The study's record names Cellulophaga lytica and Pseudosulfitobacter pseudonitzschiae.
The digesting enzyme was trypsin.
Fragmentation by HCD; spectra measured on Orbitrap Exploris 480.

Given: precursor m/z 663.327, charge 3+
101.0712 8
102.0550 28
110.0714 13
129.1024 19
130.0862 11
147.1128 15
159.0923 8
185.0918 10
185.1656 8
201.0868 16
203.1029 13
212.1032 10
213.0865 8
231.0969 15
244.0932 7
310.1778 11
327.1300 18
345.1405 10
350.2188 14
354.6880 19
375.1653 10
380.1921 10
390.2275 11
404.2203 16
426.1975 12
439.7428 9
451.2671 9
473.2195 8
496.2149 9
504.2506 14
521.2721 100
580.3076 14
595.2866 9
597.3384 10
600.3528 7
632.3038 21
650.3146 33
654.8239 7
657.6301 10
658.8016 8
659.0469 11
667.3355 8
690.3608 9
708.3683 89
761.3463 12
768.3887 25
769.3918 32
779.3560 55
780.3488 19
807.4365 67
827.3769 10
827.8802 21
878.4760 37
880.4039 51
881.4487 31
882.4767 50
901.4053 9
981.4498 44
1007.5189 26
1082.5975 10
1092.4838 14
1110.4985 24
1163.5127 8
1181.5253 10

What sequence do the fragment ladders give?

Taking the precursor at m/z 663.327 with its charge of 3+, we get a neutral mass of 1986.959 Da.

Stepping through the y ions from the C-terminus, beginning from water plus a proton (19.018):
y1 147.1128: +128.0950 = K
y2 310.1778: +163.0650 = Y
y4 521.2721: +211.0943 = maybe N + P; order not shown
y5 650.3146: +129.0425 = E
y6 779.3560: +129.0414 = E
y7 880.4039: +101.0479 = T
y8 981.4498: +101.0459 = T
y9 1110.4985: +129.0487 = E
y10 1181.5253: +71.0268 = A
Mass difference, last y ion to MH+: 806.44 = a gap, not read here

Reading the b ions from the N-terminus, with a proton (1.007) as the start:
b ion 350.2188: +349.2115 = a gap, not read here
b ion 451.2671: +101.0483 = T
b ion 580.3076: +129.0405 = E
b ion 708.3683: +128.0607 = Q
b ion 807.4365: +99.0682 = V
b ion 878.4760: +71.0395 = A
b ion 1007.5189: +129.0429 = E

Sequence with mass gaps: <349.2115>TEQVAETTEE<211.0943>YK.

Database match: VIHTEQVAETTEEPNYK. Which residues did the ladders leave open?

- VIH: calculated 349.211, observed 349.2115
- PN: calculated 211.096, observed 211.0943
The peptide's calculated mass is 1986.953 Da.

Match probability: 99%
Peaks accounted for:
* 147.1128 = y1
* 310.1778 = y2
* 521.2721 = y4
* 650.3146 = y5
* 779.3560 = y6
* 880.4039 = y7
* 981.4498 = y8
* 1110.4985 = y9
* 1181.5253 = y10
* 350.2188 = b3
* 451.2671 = b4
* 580.3076 = b5
* 708.3683 = b6
* 354.6880 = b6++
* 807.4365 = b7
* 404.2203 = b7++
* 878.4760 = b8
* 439.7428 = b8++
* 1007.5189 = b9
* 129.1024 = y1-H2O
* 130.0862 = y1-NH3
* 504.2506 = y4-NH3
* 632.3038 = y5-H2O
* 761.3463 = y6-H2O
* 1092.4838 = y9-H2O
* 1163.5127 = y10-H2O
* 690.3608 = b6-H2O
* 185.1656 = a2
* 185.0918 = int(TT-H2O)
* 201.0868 = int(AE)
* 203.1029 = int(TT)
* 212.1032 = int(PN)
* 213.0865 = int(TE-H2O)
* 231.0969 = int(TE)
* 375.1653 = int(PNY)
* 496.2149 = int(HTEQ)
* 101.0712 = immonium Q
* 102.0550 = immonium E
* 110.0714 = immonium H